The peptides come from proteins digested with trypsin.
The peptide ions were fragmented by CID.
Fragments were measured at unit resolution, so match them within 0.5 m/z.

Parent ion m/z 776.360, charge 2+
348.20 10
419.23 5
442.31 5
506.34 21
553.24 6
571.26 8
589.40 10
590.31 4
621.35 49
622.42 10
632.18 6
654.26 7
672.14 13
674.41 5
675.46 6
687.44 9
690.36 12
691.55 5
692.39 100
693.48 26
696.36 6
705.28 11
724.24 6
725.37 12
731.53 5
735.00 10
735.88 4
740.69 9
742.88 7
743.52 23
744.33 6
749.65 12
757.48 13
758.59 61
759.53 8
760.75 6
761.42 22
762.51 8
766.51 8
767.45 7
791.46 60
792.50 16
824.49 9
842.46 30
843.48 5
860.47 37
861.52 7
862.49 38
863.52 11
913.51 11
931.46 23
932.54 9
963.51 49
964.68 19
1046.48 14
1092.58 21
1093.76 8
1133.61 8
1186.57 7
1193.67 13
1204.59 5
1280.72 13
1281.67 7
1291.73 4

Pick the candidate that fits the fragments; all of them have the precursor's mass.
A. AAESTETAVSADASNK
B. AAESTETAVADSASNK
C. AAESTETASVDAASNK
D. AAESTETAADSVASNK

Selected: B, AAESTETAVADSASNK. Totals of matched b and y ions: 18 for A, 22 for B, 16 for C and 16 for D.

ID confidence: 0.99
Peak assignments: y3 (348.20), y4 (419.23), b5-H2O (442.31), y5 (506.34), b6-H2O (571.26), b6 (589.40), b6 iso1 (590.31), y6 (621.35), y6 iso1 (622.42), y7-H2O (674.41), y7-NH3 (675.46), b7 (690.36), b7 iso1 (691.55), y7 (692.39), y7 iso1 (693.48), y14-H2O²⁺ (696.36), b8 (761.42), b8 iso1 (762.51), y8 (791.46), y8 iso1 (792.50), b9-H2O (842.46), b9 (860.47), b9 iso1 (861.52), y9 (862.49), y9 iso1 (863.52), b10-H2O (913.51), b10 (931.46), b10 iso1 (932.54), y10 (963.51), y10 iso1 (964.68), b11 (1046.48), y11 (1092.58), y11 iso1 (1093.76), b12 (1133.61), b13-H2O (1186.57), y12 (1193.67), b13 (1204.59), y13 (1280.72), y13 iso1 (1281.67), b14 (1291.73)